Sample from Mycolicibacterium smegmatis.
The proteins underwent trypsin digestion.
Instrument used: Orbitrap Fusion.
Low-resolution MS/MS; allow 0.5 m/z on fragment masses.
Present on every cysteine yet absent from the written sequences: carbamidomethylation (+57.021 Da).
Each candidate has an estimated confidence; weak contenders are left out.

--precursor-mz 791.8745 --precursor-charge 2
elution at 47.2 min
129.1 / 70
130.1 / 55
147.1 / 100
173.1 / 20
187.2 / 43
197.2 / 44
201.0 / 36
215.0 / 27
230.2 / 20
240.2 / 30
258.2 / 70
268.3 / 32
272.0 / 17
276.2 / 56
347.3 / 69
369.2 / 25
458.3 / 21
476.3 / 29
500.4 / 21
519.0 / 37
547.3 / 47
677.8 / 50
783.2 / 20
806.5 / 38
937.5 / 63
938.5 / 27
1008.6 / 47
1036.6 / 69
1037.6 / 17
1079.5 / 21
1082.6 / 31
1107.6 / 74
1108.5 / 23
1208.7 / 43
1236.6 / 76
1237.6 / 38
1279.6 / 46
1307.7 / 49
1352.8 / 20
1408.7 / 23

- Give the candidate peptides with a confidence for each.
  LDRYEEMVAEAEK [confident]

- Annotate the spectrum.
  147.1 = y1+ +K, 276.2 = y2+ +E, 347.3 = y3+ +A, 476.3 = y4+ +E, 547.3 = y5+ +A, 677.8 = y11++, 806.5 = b6+, 937.5 = b7+ +M, 1036.6 = b8+ +V, 1107.6 = b9+ +A, 1236.6 = b10+ +E, 1307.7 = b11+ +A, 129.1 = y1-H2O+, 258.2 = y2-H2O+, 458.3 = y4-H2O+, 1079.5 = a9+, 1408.7 = a12+, 783.2 = precursor-H2O++, 938.5 = b7+ isotope, 1037.6 = b8+ isotope, 1108.5 = b9+ isotope, 1237.6 = b10+ isotope

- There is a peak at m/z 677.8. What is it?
  The signal at m/z 677.8 corresponds to y11++, namely the last 11 residues (RYEEMVAEAEK), charge 2+.

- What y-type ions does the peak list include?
  y1, y2, y3, y4, y5 and y11.